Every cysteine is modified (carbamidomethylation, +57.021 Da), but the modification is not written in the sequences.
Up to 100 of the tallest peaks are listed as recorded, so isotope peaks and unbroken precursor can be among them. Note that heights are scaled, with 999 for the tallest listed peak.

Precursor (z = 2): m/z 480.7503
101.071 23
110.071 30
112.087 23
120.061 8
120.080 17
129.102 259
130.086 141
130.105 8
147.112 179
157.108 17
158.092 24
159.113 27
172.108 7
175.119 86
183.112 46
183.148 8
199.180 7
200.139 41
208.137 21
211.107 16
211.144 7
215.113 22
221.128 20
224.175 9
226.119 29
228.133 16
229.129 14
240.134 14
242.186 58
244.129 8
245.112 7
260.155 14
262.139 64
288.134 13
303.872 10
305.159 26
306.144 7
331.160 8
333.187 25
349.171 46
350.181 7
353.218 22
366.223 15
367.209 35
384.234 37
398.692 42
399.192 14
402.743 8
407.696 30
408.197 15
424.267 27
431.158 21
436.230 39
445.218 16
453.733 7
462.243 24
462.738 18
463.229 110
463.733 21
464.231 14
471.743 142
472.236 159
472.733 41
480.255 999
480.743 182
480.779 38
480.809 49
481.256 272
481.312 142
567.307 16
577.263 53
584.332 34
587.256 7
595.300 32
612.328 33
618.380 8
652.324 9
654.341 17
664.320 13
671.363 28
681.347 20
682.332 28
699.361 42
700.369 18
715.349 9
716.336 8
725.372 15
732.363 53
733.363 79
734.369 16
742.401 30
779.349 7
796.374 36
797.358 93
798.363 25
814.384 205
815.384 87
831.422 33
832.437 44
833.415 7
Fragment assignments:
147.112,y(1)
262.139,y(2)
349.171,y(3)
577.263,y(5)
733.363,y(6)
832.437,y(7)
228.133,b(2)
384.234,b(3)
612.328,b(5)
699.361,b(6)
350.181,b(6)²⁺
814.384,b(7)
407.696,b(7)²⁺
129.102,y(1)-H2O
130.086,y(1)-NH3
244.129,y(2)-H2O
245.112,y(2)-NH3
331.160,y(3)-H2O
715.349,y(6)-H2O
716.336,y(6)-NH3
211.107,b(2)-NH3
366.223,b(3)-H2O
367.209,b(3)-NH3
595.300,b(5)-NH3
681.347,b(6)-H2O
682.332,b(6)-NH3
796.374,b(7)-H2O
797.358,b(7)-NH3
398.692,b(7)-H2O²⁺
101.071,a(1)
200.139,a(2)
584.332,a(5)
671.363,a(6)
471.743,parent-H2O²⁺
472.236,parent-NH3²⁺
431.158,internal PMSD
112.087,R-NH3 immonium
130.105,y(1)-H2O 13C
399.192,b(7)-H2O²⁺ 13C
408.197,b(7)²⁺ 13C
472.733,parent-NH3²⁺ 13C
700.369,b(6) 13C
734.369,y(6) 13C
798.363,b(7)-NH3 13C
815.384,b(7) 13C
Putative IDs: {"QVRPMSDK": 0.99}
Modifications: none
Chemical formula: C39H69N13O13S
Cleavages seen: 6 of 7
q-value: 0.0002
Neutral mass: 959.486 Da

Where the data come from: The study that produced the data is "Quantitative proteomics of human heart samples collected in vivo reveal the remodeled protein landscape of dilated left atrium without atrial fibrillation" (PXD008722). The sample derives from Homo sapiens. Conditions of this sample: material: right atrium biopsy; clinical group: mitral valve regurgitation; fraction: 12. Digestion enzyme: trypsin. Note that the data were acquired on Q Exactive with HCD fragmentation.